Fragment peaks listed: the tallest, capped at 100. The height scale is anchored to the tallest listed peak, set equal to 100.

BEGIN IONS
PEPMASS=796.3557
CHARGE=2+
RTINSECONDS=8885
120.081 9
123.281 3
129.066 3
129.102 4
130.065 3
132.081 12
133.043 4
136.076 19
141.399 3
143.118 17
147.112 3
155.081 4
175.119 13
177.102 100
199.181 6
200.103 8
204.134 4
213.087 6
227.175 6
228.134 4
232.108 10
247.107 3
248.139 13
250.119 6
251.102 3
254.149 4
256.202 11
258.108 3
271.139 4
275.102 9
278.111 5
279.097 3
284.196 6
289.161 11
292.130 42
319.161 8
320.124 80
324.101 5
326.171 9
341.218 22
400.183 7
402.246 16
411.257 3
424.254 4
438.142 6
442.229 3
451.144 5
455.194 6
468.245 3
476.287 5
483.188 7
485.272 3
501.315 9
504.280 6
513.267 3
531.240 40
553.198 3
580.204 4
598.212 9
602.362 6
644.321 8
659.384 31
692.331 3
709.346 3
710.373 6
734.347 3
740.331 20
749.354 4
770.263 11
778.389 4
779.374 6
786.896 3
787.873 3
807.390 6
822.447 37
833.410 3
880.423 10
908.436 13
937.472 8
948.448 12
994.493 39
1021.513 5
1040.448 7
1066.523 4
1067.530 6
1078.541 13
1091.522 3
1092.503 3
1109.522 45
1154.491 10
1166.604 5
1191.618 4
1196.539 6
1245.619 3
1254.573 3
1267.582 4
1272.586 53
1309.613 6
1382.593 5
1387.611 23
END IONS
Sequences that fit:
- [Carbamidomethyl]-FDYDGDYGTVLNR (0.85)
Calculated monoisotopic mass: 1590.6951 Da | Error: +1.1 ppm | Matched intensity: 56% | Bond coverage: 12 of 12 | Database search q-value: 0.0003 | Neutral mass: 1590.697 Da
Annotation:
120.081 → imm F
136.076 → imm Y
175.119 → y1+
177.102 → a1+
228.134 → internal LN
251.102 → internal DY-CO
279.097 → internal DY
289.161 → y2+
292.130 → a2+
320.124 → b2+
402.246 → y3+
451.144 → internal DYDG
455.194 → a3+
483.188 → b3+
501.315 → y4+
580.204 → b4-H2O+
598.212 → b4+
602.362 → y5+
659.384 → y6+
770.263 → b6+
822.447 → y7+
937.472 → y8+
994.493 → y9+
1092.503 → y10-NH3+
1109.522 → y10+
1254.573 → y11-H2O+
1272.586 → y11+
1387.611 → y12+

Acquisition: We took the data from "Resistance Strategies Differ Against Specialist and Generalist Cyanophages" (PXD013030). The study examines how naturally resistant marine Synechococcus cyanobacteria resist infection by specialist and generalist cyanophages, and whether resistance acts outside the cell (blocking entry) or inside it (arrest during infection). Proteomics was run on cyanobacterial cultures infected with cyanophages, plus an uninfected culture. The sample: organism: Synechococcus; treatment: cyanophage infection. Digestion enzyme: trypsin. Instrument: Q Exactive (fragmentation by HCD).